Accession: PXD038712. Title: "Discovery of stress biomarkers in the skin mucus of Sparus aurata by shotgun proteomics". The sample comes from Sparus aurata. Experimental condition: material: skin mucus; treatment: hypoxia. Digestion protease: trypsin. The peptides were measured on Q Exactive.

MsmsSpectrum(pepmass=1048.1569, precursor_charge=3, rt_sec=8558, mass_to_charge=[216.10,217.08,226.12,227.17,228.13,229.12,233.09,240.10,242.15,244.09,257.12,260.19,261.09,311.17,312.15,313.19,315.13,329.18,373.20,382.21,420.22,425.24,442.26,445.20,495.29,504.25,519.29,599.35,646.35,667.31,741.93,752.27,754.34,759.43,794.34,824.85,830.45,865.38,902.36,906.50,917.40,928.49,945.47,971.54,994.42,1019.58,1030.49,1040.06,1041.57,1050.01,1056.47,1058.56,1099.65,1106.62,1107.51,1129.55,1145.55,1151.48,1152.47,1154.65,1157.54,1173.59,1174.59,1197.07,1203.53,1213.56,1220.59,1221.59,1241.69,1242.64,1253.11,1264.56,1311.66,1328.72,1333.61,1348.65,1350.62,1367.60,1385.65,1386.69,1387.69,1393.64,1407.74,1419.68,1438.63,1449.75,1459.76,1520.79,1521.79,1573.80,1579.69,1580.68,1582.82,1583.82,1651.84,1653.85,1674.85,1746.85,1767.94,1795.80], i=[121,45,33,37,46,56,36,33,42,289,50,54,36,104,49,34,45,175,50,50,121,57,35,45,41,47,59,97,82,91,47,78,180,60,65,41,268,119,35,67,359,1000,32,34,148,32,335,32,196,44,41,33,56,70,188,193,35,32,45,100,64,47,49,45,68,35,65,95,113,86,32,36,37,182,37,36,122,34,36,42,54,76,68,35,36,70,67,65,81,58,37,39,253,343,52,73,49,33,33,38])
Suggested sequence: GADISEENSEGGLHVDLAQIIEAC[Carbamidomethyl]DVC[Carbamidomethyl]LK - high
Modifications: carbamidomethylation on C24 and carbamidomethylation on C27
Calculated mass: 3141.4594 Da
Error: -3.4 ppm
Intensity explained: 17%
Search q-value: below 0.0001
Source protein: Eukaryotic translation initiation factor 3 subunit M (EIF3M, A0A671VKU3)
Observed mass: 3141.449 Da
Assignments: {"260.19": "y2 +LK", "420.22": "y3 +C[Carbamidomethyl]", "519.29": "y4 +V", "794.34": "y6 +C[Carbamidomethyl]D", "865.38": "y7 +A", "994.42": "y8 +E", "1107.51": "y9 +I", "1220.59": "y10 +I", "1348.65": "y11 +Q", "1419.68": "y12 +A", "1746.85": "y15 +VDL", "1393.64": "y25²⁺", "244.09": "b3 +GAD", "216.10": "a3", "1221.59": "y10 isotope"}